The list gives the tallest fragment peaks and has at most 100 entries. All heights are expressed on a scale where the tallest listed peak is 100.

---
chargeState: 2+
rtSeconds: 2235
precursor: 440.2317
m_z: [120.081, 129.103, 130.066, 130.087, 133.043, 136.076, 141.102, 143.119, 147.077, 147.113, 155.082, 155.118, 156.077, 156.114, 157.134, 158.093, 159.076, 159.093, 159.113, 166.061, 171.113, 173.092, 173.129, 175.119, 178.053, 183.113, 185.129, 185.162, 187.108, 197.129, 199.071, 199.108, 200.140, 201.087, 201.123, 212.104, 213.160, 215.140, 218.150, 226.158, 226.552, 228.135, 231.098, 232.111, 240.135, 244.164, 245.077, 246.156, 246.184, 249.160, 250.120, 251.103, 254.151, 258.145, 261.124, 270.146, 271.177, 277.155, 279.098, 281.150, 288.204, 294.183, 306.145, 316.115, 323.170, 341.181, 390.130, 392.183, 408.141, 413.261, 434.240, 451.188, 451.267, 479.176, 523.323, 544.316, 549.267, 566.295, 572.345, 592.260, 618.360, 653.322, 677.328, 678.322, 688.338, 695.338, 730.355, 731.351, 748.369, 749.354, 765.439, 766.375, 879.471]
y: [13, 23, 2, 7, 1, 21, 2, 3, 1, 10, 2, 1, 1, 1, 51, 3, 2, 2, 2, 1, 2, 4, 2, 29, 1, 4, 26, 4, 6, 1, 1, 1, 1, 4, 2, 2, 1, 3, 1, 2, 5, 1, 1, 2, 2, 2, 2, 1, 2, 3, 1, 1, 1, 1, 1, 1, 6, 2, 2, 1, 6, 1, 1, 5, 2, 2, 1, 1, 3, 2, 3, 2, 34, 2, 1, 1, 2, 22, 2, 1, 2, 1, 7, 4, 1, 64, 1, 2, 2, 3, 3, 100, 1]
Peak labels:
175.119 → y1
288.204 → y2
451.267 → y3
566.295 → y4
695.338 → y5
766.375 → y6
185.129 → b2
592.260 → b5
158.093 → y1-NH3
271.177 → y2-NH3
434.240 → y3-NH3
549.267 → y4-NH3
677.328 → y5-H2O
748.369 → y6-H2O
749.354 → y6-NH3
157.134 → a2
173.092 → int(AE-CO)
201.087 → int(AE)
245.077 → int(ED)
249.160 → int(YL-CO)
251.103 → int(DY-CO)
277.155 → int(YL)
279.098 → int(DY)
316.115 → int(AED)
390.130 → int(EDY-H2O)
392.183 → int(DYL)
408.141 → int(EDY)
479.176 → int(AEDY)
136.076 → imm. Y
Candidate: IAEDYLR
Confidence: almost certain
Modified residues: none
Elemental formula: C39H62N10O13
Calculated mass: 878.4498 Da
Share of listed intensity explained: 72%
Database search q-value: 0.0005
From protein: Alpha-mannosidase (Ferpe_1013, H9UC79)
Location: 535-541
Species: Fervidobacterium pennivorans
Observed mass: 878.449 Da
Residues whose order the peaks leave open: none

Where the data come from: Taxon: Fervidobacterium pennivorans DSM 9078. Experimental condition: strain: DSM 9078; genome: CP003260. The digesting enzyme was trypsin. What were the spectra measured on? Orbitrap Exploris 480.